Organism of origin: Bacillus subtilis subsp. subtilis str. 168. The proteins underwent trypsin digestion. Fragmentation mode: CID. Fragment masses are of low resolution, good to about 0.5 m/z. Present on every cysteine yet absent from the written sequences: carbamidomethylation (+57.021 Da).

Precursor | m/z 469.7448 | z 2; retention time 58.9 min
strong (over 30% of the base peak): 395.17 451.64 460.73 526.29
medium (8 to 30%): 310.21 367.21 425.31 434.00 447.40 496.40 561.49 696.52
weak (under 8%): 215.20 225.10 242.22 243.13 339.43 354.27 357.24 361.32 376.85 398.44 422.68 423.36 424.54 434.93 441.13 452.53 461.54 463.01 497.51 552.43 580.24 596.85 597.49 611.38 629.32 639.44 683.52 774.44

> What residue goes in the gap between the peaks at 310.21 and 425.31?
That is a gap of 115.10, so it matches aspartate (D) (residue mass 115.03).

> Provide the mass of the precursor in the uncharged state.
937.475 Da, the result of (m/z minus 1.00728) times 2.

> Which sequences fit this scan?
ELGLTDYK
Confidence in the match: firm, 99%

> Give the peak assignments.
  215.20 a2
  225.10 b2-H2O
  243.13 b2
  310.21 y2
  395.17 b4-H2O
  425.31 y3
  460.73 precursor-H2O 2+
  496.40 b5-H2O
  497.51 b5-H2O iso1
  526.29 y4
  611.38 b6-H2O
  629.32 b6
  639.44 y5
  696.52 y6
  774.44 b7-H2O

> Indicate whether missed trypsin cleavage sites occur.
The peptide contains none.

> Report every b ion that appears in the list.
b2 and b6.